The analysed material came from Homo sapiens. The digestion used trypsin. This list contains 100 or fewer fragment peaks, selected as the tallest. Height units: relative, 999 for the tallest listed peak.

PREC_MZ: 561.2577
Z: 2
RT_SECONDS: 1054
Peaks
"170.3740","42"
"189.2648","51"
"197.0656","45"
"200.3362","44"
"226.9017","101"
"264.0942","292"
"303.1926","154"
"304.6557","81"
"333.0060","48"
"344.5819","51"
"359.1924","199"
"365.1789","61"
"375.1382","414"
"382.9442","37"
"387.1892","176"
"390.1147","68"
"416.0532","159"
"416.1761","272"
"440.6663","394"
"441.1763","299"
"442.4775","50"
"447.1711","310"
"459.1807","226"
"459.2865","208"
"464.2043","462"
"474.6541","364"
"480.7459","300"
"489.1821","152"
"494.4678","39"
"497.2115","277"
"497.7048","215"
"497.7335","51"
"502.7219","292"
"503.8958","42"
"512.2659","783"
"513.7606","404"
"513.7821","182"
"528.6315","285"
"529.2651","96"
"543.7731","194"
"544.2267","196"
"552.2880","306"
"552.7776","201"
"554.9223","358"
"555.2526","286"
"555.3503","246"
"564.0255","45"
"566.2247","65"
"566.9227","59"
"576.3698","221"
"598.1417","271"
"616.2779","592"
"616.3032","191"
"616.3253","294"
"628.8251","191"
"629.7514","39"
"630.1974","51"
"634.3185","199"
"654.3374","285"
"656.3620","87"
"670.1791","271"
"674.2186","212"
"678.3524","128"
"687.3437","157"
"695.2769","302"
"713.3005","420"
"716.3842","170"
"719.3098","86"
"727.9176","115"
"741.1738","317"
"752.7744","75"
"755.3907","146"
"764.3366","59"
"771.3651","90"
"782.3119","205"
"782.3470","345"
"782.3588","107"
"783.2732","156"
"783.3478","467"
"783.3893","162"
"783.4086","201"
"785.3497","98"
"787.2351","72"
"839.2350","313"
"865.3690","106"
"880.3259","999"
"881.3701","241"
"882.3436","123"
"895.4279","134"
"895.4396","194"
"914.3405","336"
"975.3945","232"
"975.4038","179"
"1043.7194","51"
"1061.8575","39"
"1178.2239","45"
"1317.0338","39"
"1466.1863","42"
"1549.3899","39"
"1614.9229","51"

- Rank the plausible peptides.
  KLPS(ph)PC(cam)PDK
P(correct): 99%
Also possible: none

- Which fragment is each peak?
  880.3259 is y7, 512.2659 is precursor-H3PO4++, 616.2779 is y5, 440.6663 is y7++, 782.3470 is y7-H3PO4, 497.2115 is y8++, 359.1924 is y3, 895.4396 is y8-H3PO4, 975.4038 is b8, 783.2732 is y6

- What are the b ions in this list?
  b8.

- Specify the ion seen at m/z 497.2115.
  Identity of m/z 497.2115: y8++ - the last 8 residues (LPSPCPDK), charge 2+.

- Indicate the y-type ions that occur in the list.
  y3, y5, y6, y7 and y8.